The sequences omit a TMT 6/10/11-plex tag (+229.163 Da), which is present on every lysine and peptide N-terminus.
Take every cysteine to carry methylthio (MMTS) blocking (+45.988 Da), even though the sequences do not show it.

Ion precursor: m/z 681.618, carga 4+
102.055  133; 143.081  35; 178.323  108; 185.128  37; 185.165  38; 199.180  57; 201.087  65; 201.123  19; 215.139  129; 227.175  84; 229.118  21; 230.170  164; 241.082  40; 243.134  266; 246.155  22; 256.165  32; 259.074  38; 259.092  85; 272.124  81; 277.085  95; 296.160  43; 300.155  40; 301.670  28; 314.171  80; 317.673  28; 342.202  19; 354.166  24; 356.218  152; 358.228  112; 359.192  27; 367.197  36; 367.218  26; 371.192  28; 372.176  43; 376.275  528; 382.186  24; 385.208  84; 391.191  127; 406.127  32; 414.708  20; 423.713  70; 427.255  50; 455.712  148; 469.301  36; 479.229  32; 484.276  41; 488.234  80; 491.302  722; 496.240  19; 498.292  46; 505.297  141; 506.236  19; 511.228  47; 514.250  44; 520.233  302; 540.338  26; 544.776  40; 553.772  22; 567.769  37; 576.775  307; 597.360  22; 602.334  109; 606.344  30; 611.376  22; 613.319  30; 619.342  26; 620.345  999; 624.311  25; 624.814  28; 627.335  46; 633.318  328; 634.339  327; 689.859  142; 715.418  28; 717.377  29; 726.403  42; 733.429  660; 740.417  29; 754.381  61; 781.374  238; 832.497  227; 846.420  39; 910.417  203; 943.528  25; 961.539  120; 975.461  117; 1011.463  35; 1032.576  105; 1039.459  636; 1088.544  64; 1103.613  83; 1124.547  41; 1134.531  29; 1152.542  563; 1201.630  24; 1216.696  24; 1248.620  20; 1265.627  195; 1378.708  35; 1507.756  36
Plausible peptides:
- QFEM[+15.9949]EELILELAAQ[+0.9840]VLEDK (prob. 0.99)
Monoisotopic mass: 2722.4392 Da | Bonds covered: 18 of 18 | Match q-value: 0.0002 | Source protein: Calsequestrin-1 (Casq1, O09165)
Annotation:
imm E: 102.055
int. AA: 143.081
int. LA: 185.128
int. LI-CO: 199.180
int. AQ[+0.9840]: 201.087
int. Q[+0.9840]V-CO: 201.123
int. EL-CO: 215.139
int. LI: 227.175
int. Q[+0.9840]V: 229.118
tag ion: 230.170
int. EE-H2O: 241.082
int. EL: 243.134
y2^2: 246.155
int. LAA: 256.165
int. EM[+15.9949]-H2O: 259.074
int. EE: 259.092
int. AAQ[+0.9840]: 272.124
int. EM[+15.9949]: 277.085
int. ELA-H2O: 296.160
int. AQ[+0.9840]V: 300.155
y3-H2O^2: 301.670
int. ELA: 314.171
int. Q[+0.9840]VL: 342.202
int. EEL-H2O: 354.166
int. ELI: 356.218
b1: 358.228
y4^2: 367.218
int. AAQ[+0.9840]V: 371.192
int. EEL: 372.176
y1: 376.275
int. ELAA: 385.208
int. EM[+15.9949]E: 406.127
int. LELA: 427.255
int. ELIL: 469.301
y2: 491.302
b2: 505.297
y3-H2O: 602.334
a3: 606.344
y3: 620.345
b3: 634.339
y4-H2O: 715.418
b4-CH4SO: 717.377
y4: 733.429
b4: 781.374
y5: 832.497
b5-CH4SO: 846.420
b5: 910.417
y6-H2O: 943.528
y6: 961.539
b6-CH4SO: 975.461
a6: 1011.463
y7: 1032.576
b6: 1039.459
b7-CH4SO: 1088.544
y8: 1103.613
a7: 1124.547
b7-H2O: 1134.531
b7: 1152.542
b8-CH4SO: 1201.630
y9: 1216.696
b8: 1265.627
b9: 1378.708
b10: 1507.756

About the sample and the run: Taxon: Mus musculus. Experimental condition: strain: C57BL/6J; material: quadriceps muscle; extract: TiO2 phosphopeptide enrichment (acetyl-lysine flow-through); sex: female; mixed groups: young, aged, aged + Corylin, pooled reference. The peptides result from digestion with trypsin. Spectra from Orbitrap Fusion Lumos.